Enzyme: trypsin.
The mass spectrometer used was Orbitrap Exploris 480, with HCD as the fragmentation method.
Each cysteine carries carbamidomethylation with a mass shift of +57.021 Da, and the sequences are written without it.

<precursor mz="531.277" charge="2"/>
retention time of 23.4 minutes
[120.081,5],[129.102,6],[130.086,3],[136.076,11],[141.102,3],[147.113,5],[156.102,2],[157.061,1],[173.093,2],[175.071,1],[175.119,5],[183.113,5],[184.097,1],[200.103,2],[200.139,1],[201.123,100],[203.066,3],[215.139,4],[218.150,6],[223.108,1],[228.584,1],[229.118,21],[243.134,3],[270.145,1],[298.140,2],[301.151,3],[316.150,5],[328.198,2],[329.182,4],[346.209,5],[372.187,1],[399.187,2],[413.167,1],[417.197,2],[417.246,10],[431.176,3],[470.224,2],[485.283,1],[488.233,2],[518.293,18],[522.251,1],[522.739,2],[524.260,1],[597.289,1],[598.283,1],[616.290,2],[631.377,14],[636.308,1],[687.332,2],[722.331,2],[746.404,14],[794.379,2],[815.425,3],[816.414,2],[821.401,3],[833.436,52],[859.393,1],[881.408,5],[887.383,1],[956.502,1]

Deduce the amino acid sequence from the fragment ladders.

Precursor (2+) at m/z 531.277: neutral mass 1060.539 Da.

From the C-terminus, the y series, with water plus one proton (19.018) as its origin:
y1 147.113: +128.095 = K
y2 218.150: +71.037 = A
y3 346.209: +128.059 = Q
y4 417.246: +71.037 = A
y5 518.293: +101.047 = T
y6 631.377: +113.084 = L/I
y7 746.404: +115.027 = D
y8 833.436: +87.032 = S
From the final y ion to the full peptide (MH+): 228.11 = a mass that would fit D + L/I, or E + V, or M + P

b series from the N-terminal end, starting value H+ (1.007):
b2 229.118: +228.111 = a mass that would fit D + L/I, or E + V, or M + P
b3 316.150: +87.032 = S
b4 431.176: +115.026 = D

These singly charged ions give only part of the sequence: {228.111}SDLTAQAK. Any L could be I.

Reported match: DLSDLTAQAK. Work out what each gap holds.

228.111: DL, 228.111 by calculation
Whole peptide: calculated 1060.540 Da, measured 1060.539.

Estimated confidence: 0.99
Peaks accounted for: y1 at 147.113, y2 at 218.150, y3 at 346.209, y4 at 417.246, y5 at 518.293, y6 at 631.377, y7 at 746.404, y8 at 833.436, b2 at 229.118, b3 at 316.150, b4 at 431.176, y1-H2O at 129.102, y1-NH3 at 130.086, y2-H2O at 200.139, y3-H2O at 328.198, y3-NH3 at 329.182, y8-H2O at 815.425, y8-NH3 at 816.414, b3-H2O at 298.140, b4-H2O at 413.167, a2 at 201.123, internal TA at 173.093, internal SD-CO at 175.071, internal AQ at 200.103, internal SD at 203.066, internal LT at 215.139, internal TAQ at 301.151, internal TAQA at 372.187, internal SDLT at 417.197